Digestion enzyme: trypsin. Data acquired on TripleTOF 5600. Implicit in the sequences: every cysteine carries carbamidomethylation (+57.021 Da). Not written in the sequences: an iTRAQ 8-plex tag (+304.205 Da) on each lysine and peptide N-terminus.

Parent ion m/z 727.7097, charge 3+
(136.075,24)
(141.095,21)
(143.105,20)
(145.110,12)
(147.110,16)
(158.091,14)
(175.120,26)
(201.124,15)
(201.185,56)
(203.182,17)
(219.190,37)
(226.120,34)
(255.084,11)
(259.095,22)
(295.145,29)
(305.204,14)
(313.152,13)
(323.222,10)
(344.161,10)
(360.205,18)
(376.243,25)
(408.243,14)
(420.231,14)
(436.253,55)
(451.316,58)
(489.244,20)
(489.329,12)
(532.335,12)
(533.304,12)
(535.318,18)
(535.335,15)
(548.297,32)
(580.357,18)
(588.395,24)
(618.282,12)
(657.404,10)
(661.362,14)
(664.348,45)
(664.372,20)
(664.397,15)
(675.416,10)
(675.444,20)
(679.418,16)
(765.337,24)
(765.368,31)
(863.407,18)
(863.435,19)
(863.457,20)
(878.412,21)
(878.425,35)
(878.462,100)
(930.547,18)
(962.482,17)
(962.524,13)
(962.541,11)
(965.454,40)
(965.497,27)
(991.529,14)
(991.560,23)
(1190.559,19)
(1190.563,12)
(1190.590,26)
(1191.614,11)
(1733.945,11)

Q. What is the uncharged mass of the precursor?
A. Using (m/z − 1.00728) × 3, the mass is 2180.107 Da.

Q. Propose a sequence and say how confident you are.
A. MVEVDIPQSLFEEQGR
How sure: 0.99

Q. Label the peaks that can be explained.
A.
- b5, 878.462
- b1, 436.253
- y8, 965.454
- y7, 878.425
- y1, 175.120
- y10, 1190.590
- b3, 664.372
- y4, 489.244
- b2, 535.318
- y3, 360.205
- y1-NH3, 158.091
- b6, 991.529
- internal-PQS, 313.152
- y5, 618.282

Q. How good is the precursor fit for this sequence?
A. Error in ppm: -0.8 (calculated m/z 727.7103).